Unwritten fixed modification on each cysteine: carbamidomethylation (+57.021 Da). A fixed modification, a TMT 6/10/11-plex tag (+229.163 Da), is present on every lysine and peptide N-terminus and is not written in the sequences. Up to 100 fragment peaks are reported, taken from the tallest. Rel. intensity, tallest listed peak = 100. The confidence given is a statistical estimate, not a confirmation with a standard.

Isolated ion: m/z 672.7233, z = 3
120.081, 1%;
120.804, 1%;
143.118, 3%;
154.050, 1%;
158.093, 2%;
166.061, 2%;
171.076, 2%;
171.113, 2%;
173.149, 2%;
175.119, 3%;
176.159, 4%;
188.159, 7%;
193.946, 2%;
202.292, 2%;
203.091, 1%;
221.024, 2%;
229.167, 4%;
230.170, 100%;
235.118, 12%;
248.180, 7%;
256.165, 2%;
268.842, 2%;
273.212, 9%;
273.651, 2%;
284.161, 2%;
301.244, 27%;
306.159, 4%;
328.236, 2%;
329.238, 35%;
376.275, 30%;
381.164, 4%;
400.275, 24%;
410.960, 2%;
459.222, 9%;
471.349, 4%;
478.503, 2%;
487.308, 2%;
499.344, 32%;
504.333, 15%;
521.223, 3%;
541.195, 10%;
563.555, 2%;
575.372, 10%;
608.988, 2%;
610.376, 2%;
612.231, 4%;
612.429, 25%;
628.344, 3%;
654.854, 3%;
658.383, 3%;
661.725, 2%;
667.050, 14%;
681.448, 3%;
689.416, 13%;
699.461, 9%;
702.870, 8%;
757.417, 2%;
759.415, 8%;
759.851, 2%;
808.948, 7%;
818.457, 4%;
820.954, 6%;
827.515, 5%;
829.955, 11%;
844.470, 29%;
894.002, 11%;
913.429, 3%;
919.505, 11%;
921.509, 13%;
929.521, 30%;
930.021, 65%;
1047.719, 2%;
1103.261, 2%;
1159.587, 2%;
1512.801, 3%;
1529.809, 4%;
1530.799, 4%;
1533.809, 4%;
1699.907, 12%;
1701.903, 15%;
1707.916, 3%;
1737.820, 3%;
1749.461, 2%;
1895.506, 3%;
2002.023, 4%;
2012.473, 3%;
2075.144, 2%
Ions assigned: internal AV-CO 143.118; internal AV 171.113; tag ion 230.170; a1 301.244; b1 329.238; y1 376.275; b2 400.275; a3 471.349; y2-NH3 487.308; b3 499.344; y2 504.333; y3 575.372; b4 612.429; prec-NH3³⁺ 667.050; b5-H2O 681.448; y4 689.416; b5 699.461; y10²⁺ 702.870; y11²⁺ 759.415; y12²⁺ 808.948; y5 818.457; b13²⁺ 820.954; b6 827.515; y13²⁺ 844.470; y6 919.505
Possible peptides:
#1 VAVLSQNRTENAQK, probability 99%
PTMs: only the fixed ones; Error: -2.4 ppm; Intensity explained: 56%; Backbone bonds with an ion: 12 of 13; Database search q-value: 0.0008; Species: Homo sapiens

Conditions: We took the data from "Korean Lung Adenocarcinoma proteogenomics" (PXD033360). The sample material stems from Homo sapiens. Sample conditions: material: lung tissue; clinical group: never-smoker lung adenocarcinoma without EGFR or ALK alteration; extract: tryptic peptides, high-pH reversed-phase fraction, global proteome; fraction: 14. Peptides were generated by digestion with trypsin. Note that the data were acquired on Q Exactive with HCD fragmentation.